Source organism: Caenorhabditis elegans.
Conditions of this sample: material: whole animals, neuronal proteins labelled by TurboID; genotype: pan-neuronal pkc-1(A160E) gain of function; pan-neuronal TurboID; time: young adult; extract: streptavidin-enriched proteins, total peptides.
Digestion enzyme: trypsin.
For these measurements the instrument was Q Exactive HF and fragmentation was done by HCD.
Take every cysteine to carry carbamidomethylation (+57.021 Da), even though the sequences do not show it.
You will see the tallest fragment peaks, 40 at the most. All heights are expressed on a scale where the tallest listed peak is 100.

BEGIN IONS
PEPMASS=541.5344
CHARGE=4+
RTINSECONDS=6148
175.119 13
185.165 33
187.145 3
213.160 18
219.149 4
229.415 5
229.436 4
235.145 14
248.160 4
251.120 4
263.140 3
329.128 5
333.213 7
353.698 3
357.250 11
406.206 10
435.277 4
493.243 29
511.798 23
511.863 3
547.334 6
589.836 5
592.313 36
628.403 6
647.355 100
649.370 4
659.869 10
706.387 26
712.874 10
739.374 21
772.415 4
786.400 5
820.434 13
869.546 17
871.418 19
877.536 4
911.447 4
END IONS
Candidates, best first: {"GRLNRLPSAGVGDMFVCSVK": "90%"}
Mods: only the fixed ones
Molecular formula: C92H155N29O27S2
Calculated monoisotopic mass: 2162.1089 Da
Precursor error: -0.2 ppm
Backbone bonds with an ion: 7 of 19
Protein match: Large ribosomal subunit protein uL14 (rpl-23, P48158)
Taxon: Caenorhabditis elegans
Observed mass: 2162.108 Da
Order taken from the database: G1-G10, V11-G12, S18-K20
Fragment matches: y3 = 333.213; y4 = 493.243; b10(2+) = 511.798; b12(2+) = 589.836; y5 = 592.313; b13(2+) = 647.355; b14(2+) = 712.874; y6 = 739.374